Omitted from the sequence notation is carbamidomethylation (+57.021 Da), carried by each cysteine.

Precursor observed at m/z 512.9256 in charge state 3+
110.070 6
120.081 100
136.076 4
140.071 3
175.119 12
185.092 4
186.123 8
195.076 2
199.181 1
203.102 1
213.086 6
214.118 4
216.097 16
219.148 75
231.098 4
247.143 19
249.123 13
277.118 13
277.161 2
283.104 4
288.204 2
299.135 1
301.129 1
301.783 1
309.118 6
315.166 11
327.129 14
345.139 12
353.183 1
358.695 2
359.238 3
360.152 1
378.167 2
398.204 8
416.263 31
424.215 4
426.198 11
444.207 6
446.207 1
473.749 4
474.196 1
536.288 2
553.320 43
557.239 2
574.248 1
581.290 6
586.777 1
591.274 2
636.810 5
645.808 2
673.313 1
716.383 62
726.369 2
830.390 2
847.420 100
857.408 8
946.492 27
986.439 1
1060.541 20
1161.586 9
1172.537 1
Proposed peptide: VFETNVMYHGALR
Chance of being right: 99%
Formula: C69H105N19O19S
Error: -0.3 ppm
Explained intensity: 92%
Backbone bonds with an ion: 11 of 12
Protein match: AB hydrolase-1 domain-containing protein (SMACR_00373, A0A8S8ZJ94)
Protein positions: 453-465
Precursor neutral mass: 1535.755 Da
Stretches of unproven order: V1-F2
Ion assignments: H immonium 110.070, F immonium 120.081, Y immonium 136.076, y1 175.119, internal NV-CO 186.123, internal ET-CO 203.102, internal ET-H2O 213.086, internal NV 214.118, internal TN 216.097, a2 219.148, internal ET 231.098, b2 247.143, internal FE-CO 249.123, internal FE 277.118, y5(2+) 277.161, y2 288.204, internal YH 301.129, internal TNV 315.166, internal ETN-H2O 327.129, internal ETN 345.139, y6(2+) 358.695, y3 359.238, internal FET-H2O 360.152, internal FET 378.167, y4 416.263, y7(2+) 424.215, internal ETNV 444.207, internal TNVM 446.207, y8(2+) 473.749, y5-NH3 536.288, y5 553.320, b5-NH3 574.248, y10(2+) 581.290, b5 591.274, y11-H2O(2+) 636.810, y11(2+) 645.808, b6-NH3 673.313, y6 716.383, y7-NH3 830.390, y7 847.420, y8 946.492, y9 1060.541, y10 1161.586

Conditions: The sample originates from Sordaria macrospora. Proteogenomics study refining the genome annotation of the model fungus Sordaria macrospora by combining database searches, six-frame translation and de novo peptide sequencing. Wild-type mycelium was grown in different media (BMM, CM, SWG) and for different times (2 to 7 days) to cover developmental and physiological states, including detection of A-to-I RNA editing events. Sample conditions: strain: R19027 (wild type); genotype: wild type; genome: PRJNA391581; material: mycelium; time: 7 days; medium: BMM liquid medium; method: trypsin digestion, pH 8. The proteins underwent trypsin digestion.